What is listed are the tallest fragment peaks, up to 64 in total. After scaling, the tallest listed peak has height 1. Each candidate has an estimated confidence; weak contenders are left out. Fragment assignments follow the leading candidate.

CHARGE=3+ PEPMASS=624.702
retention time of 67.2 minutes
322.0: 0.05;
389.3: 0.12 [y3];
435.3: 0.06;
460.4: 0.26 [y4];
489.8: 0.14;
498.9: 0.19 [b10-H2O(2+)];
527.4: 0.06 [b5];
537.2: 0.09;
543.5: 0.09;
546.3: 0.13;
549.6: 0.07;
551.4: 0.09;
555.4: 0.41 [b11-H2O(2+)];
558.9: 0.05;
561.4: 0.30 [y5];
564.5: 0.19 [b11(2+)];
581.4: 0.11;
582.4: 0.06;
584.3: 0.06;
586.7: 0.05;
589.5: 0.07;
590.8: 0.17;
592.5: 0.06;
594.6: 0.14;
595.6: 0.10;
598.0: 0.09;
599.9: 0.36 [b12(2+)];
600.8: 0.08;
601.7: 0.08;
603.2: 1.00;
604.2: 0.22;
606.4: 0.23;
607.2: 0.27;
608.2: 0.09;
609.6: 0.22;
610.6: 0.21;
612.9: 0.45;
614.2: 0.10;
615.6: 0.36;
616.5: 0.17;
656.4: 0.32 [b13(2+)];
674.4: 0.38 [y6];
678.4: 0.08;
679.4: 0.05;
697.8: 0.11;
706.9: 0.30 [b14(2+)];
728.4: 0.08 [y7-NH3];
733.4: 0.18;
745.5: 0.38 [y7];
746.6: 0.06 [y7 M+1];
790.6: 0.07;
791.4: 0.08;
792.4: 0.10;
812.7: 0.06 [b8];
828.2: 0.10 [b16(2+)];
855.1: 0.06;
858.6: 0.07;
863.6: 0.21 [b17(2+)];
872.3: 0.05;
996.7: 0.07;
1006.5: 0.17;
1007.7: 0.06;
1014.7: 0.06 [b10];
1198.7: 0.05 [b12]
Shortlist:
1. RVSALTPSTTLAITAK(+43.01)AK, probability 0.90
Mods: carbamylation on K16; Chemical formula: C81H146N24O26; Share of listed intensity explained: 38%; Cleavages seen: 10 of 17; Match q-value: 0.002; Source protein: Aspartate aminotransferase (aspB, P53001); Protein positions: 6-23; Taxon: Bacillus subtilis; Precursor neutral mass: 1871.084 Da; Order not fixed by the main ion series: R1-L5, T6-S8

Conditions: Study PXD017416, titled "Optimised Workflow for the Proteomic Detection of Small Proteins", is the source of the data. The sample analysed here came from Bacillus subtilis subsp. subtilis str. 168. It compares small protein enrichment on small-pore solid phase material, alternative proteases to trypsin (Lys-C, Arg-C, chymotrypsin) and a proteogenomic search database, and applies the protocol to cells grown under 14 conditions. The peptides come from proteins digested with trypsin. Ion dissociation was performed by CID. The fragment scans are low resolution (about ±0.5 m/z).